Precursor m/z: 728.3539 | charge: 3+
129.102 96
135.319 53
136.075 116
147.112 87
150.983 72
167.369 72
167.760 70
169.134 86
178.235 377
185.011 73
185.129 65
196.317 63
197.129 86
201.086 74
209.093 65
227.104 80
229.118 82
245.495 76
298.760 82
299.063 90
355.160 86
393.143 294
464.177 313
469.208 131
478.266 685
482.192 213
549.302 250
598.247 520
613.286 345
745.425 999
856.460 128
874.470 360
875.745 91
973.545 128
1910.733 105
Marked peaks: 147.112 -> y1, 478.266 -> y4, 549.302 -> y5, 745.425 -> y7, 874.470 -> y8, 973.545 -> y9, 227.104 -> b2, 613.286 -> b6, 129.102 -> y1-H2O, 856.460 -> y8-H2O, 209.093 -> b2-H2O, 482.192 -> b5-H2O, 169.134 -> internal-PV-CO, 185.129 -> internal-AI, 197.129 -> internal-PV, 229.118 -> internal-EV, 355.160 -> internal-PEQ, 469.208 -> internal-PEQN, 598.247 -> internal-PEQNE
Sequences that fit:
#1 EPDSAIPEQNEVEPVAPSFK [strong]
Modifications: none
Molecular formula: C96H147N23O35
Monoisotopic mass: 2182.0430 Da
Matched intensity: 69%
Backbone bonds with an ion: 8 of 19
Source protein: Uncharacterized protein LOC113499339 isoform X1 (LOC113499339, A0A7E5W505)
Residues: 873-892
Taxon: Trichoplusia ni
Observed mass: 2182.040 Da

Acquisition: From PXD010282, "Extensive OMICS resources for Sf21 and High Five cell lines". Species in the dataset: Spodoptera frugiperda and Trichoplusia ni. The sample: strain: High Five; material: cells; extract: tryptic peptides, high pH reversed-phase prefractionated; method: MaxQuant Andromeda peak list, HCD FTMS. For digestion, trypsin was used. Fragment peaks have been charge-reduced to 1+ wherever their charge could be determined.